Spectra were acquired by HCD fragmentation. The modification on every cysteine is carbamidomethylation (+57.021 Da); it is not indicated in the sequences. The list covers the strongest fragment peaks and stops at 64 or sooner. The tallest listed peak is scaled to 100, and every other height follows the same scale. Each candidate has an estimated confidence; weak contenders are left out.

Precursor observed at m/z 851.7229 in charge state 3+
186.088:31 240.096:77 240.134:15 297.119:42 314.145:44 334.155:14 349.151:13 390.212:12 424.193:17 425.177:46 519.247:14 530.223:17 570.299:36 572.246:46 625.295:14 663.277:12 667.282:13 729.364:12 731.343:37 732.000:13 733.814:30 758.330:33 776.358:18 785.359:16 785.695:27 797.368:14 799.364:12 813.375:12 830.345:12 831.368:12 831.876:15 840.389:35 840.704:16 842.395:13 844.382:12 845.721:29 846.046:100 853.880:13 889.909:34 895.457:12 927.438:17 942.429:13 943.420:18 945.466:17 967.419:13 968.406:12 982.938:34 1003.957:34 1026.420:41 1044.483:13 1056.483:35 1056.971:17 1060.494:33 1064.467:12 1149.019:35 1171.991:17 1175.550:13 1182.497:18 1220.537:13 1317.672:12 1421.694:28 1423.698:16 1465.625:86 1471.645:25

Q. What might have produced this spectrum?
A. QQGQFWGQKPWSQHYHQGYY, 0.99

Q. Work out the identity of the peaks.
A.
846.05  precursor-NH3^3
1465.63  y11
240.10  b2-NH3
425.18  b4-NH3
572.25  b5-NH3
314.15  b3
297.12  b3-NH3
1149.02  y18^2
1056.48  y16^2
889.91  y14^2
982.94  y15^2
1003.96  b16-NH3^2
758.33  b6-NH3
186.09  internal-QG
845.72  precursor-H2O^3
1182.50  y9
424.19  b4-H2O
530.22  y4
785.36  b13-NH3^2
797.37  y12^2
334.16  internal-FW
942.43  b8-H2O
349.15  internal-QGY
667.28  y5
830.35  y6

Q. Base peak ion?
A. The peak at m/z 846.046 is the ion precursor-NH3^3, which here means the whole peptide after loss of ammonia.

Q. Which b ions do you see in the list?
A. b3.

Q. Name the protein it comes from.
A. Heterogeneous nuclear ribonucleoprotein U (HNRNPU, Q00839), residues 806 to 825.